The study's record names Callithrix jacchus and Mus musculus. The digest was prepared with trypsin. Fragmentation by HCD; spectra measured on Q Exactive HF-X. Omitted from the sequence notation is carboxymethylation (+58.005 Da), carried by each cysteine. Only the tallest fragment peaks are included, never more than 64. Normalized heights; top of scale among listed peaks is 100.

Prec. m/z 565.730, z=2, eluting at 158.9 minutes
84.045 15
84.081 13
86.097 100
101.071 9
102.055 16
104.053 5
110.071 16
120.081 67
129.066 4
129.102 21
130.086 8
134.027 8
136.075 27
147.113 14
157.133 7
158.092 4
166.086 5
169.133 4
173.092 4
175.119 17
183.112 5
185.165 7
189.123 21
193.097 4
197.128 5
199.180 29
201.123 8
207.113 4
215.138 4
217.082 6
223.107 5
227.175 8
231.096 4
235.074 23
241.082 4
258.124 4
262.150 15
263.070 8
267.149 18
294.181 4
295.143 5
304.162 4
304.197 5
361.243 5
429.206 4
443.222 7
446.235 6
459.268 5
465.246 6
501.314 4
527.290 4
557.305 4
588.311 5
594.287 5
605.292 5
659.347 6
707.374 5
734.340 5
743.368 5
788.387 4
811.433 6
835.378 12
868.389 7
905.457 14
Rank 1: TCCLEGNFK - 0.99
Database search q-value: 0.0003; Residues the ladder does not order: T1-C2, G6-N7
Interpreted peaks: immonium L/I 86.097; immonium F 120.081; a2 235.074; y1-H2O 129.102; immonium E 102.055; immonium E-H2O 84.045; y1 147.113; immonium K-NH3 84.081; b2 263.070; y1-NH3 130.086; y7 868.389; y4 465.246; y6 707.374; y5 594.287; y2 294.181